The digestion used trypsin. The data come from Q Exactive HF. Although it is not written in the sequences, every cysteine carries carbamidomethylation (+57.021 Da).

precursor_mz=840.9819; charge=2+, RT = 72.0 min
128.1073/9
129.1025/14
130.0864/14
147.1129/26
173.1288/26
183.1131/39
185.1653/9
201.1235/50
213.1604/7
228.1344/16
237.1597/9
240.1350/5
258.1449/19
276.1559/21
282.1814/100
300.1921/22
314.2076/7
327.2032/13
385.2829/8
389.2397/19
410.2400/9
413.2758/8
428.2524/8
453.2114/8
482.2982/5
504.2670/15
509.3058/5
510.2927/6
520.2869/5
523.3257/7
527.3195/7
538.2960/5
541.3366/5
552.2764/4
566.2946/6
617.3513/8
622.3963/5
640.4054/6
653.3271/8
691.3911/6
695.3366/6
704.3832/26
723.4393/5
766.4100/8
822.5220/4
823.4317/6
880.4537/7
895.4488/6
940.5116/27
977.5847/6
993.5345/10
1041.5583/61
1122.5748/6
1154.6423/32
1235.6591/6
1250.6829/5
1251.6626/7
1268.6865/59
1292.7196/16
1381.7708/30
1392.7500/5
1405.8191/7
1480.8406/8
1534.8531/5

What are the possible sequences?
VTVLNLTVHSIDIEK
Conf.: 99%

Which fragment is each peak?
129.1025 is y1-H2O, 130.0864 is y1-NH3, 147.1129 is y1, 173.1288 is a2, 183.1131 is b2-H2O, 185.1653 is VL-CO internal, 201.1235 is b2, 213.1604 is VL internal, 228.1344 is LN internal, 258.1449 is y2-H2O, 276.1559 is y2, 282.1814 is b3-H2O, 300.1921 is b3, 314.2076 is TVL internal, 327.2032 is VLN internal, 385.2829 is a4, 389.2397 is y3, 413.2758 is b4, 428.2524 is TVLN internal, 453.2114 is HSID internal, 504.2670 is y4, 509.3058 is b5-H2O, 510.2927 is b5-NH3, 527.3195 is b5, 617.3513 is y5, 622.3963 is b6-H2O, 640.4054 is b6, 691.3911 is y12++, 704.3832 is y6, 723.4393 is b7-H2O, 823.4317 is y7-H2O, 940.5116 is y8, 977.5847 is b9, 1041.5583 is y9, 1154.6423 is y10, 1250.6829 is y11-H2O, 1251.6626 is y11-NH3, 1268.6865 is y11, 1292.7196 is b12, 1381.7708 is y12, 1405.8191 is b13, 1480.8406 is y13, 1534.8531 is b14

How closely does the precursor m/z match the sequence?
The deviation from the calculated m/z of 840.9802 is +2.1 ppm.

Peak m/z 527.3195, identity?
The annotation at m/z 527.3195 is b5, which stands for the first 5 residues (VTVLN), charge 1+.